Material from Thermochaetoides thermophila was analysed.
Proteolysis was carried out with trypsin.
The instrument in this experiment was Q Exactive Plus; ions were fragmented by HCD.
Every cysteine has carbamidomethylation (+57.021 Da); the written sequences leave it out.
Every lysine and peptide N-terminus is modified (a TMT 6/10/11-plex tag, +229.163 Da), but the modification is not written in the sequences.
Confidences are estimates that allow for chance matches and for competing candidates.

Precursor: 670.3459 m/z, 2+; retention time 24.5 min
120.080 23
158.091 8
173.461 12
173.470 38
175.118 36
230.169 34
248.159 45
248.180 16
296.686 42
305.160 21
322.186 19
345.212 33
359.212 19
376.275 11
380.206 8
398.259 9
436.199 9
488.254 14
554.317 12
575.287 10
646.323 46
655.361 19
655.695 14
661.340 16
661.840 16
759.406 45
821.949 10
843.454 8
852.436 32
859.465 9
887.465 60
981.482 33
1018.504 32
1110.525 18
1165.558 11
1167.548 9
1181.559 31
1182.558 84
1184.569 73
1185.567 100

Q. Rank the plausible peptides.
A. EESALQMFR
Est. probability: 99%
Other possibilities: none found

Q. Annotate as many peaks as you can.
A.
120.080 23 imm(F)
158.091 8 y1-NH3+
173.461 12 none
173.470 38 none
175.118 36 y1+
230.169 34 tag ion
248.159 45 none
248.180 16 none
296.686 42 none
305.160 21 y2-NH3+
322.186 19 y2+
345.212 33 none
359.212 19 b1+
376.275 11 none
380.206 8 none
398.259 9 none
436.199 9 y3-NH3+
488.254 14 b2+
554.317 12 none
575.287 10 b3+
646.323 46 b4+
655.361 19 none
655.695 14 none
661.340 16 prec-H2O++
661.840 16 prec-H2O++ iso1
759.406 45 b5+
821.949 10 none
843.454 8 none
852.436 32 y7+
859.465 9 a6+
887.465 60 b6+
981.482 33 y8+
1018.504 32 b7+
1110.525 18 none
1165.558 11 none
1167.548 9 none
1181.559 31 none
1182.558 84 none
1184.569 73 none
1185.567 100 none

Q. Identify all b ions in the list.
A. b1, b2, b3, b4, b5, b6 and b7.